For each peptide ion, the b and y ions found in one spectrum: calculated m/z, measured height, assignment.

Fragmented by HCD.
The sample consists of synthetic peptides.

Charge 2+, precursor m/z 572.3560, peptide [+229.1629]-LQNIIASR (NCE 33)
175.119 66 y1
262.151 9 y2
333.188 15 y3
343.254 41 b1
446.272 12 y4
471.313 24 b2
559.356 13 y5
585.356 65 b3
673.399 20 y6
698.440 100 b4
801.458 65 y7
811.524 63 b5
882.561 48 b6
969.593 38 b7

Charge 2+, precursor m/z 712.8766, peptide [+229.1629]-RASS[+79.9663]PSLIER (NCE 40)
175.119 100 y1
304.162 10 y2
386.271 28 b1
417.246 5 y3
457.308 5 b2
530.330 6 y4
714.414 64 y6

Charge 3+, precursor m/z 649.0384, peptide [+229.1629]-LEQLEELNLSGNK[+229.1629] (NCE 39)
343.254 9 b1
376.276 41 y1
472.297 20 b2
490.319 19 y2
547.340 75 y3
600.355 58 b3
634.372 100 y4
713.440 51 b4
747.456 17 y5
842.482 52 b5
861.499 13 y6
971.525 79 b6
974.583 1 y7
1084.609 11 b7
1198.652 12 b8

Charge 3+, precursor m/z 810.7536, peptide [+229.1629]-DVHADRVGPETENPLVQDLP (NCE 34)
116.071 13 y1
229.155 3 y2
345.197 8 b1
444.266 3 b2
462.248 2 b6++
511.783 1 b7++
540.293 2 b8++
581.324 2 b3
653.341 7 b10++
703.865 3 b11++
767.389 5 b5
768.386 20 b12++
825.408 100 b13++
873.934 19 b14++
930.476 31 b15++
980.010 8 b16++
1044.040 2 b17++
1079.579 1 b8
1101.553 14 b18++

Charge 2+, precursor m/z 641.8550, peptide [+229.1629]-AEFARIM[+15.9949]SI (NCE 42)
132.102 20 y1
219.134 41 y2
301.207 45 b1
366.169 4 y3
402.732 100 b5++
430.250 93 b2
459.274 10 b6++
532.792 3 b7++
576.308 6 b8++
577.318 83 b3
648.355 49 b4
804.457 3 b5
1064.576 33 b7

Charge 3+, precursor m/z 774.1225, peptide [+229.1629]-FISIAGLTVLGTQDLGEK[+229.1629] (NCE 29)
376.276 94 y1
505.318 25 y2
562.340 100 y3
577.355 11 b3
675.424 39 y4
690.439 15 b4
761.476 41 b5
790.451 53 y5
818.497 58 b6
918.509 28 y6
931.581 39 b7
1019.557 27 y7
1032.629 35 b8
1076.578 99 y8
1131.698 19 b9
1189.663 37 y9
1244.782 28 b10